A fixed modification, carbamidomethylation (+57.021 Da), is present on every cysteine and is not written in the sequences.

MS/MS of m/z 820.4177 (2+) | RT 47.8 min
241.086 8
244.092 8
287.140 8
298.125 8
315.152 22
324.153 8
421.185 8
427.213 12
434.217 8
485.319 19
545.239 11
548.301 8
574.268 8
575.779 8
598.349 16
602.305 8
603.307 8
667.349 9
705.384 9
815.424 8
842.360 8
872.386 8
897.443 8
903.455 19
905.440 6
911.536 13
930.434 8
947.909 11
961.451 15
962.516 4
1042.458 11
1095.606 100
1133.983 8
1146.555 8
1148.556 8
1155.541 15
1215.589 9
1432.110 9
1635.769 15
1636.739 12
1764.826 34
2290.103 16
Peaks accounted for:
m/z 485.32: y4
m/z 545.24: b4
m/z 548.30: y10(2+)
m/z 705.38: y12(2+)
m/z 911.54: y8
m/z 1042.46: b9
m/z 1095.61: y10
m/z 1155.54: b10
Candidate: TEWQPSPTDIPLQK
How sure: 90%
Could also be: none found
Modifications: none; Formula: C74H114N18O24; Backbone bonds with an ion: 5 of 13; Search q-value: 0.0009; Source protein: Ankyrin-2 (Ank2, Q8C8R3); Location: 3310-3323; Taxon: Mus musculus

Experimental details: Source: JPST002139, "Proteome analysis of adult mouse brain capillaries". Sample source (organism): Mus musculus. Recorded for this sample: time: adult. Protein cleavage by trypsin. Data acquired on TripleTOF 5600.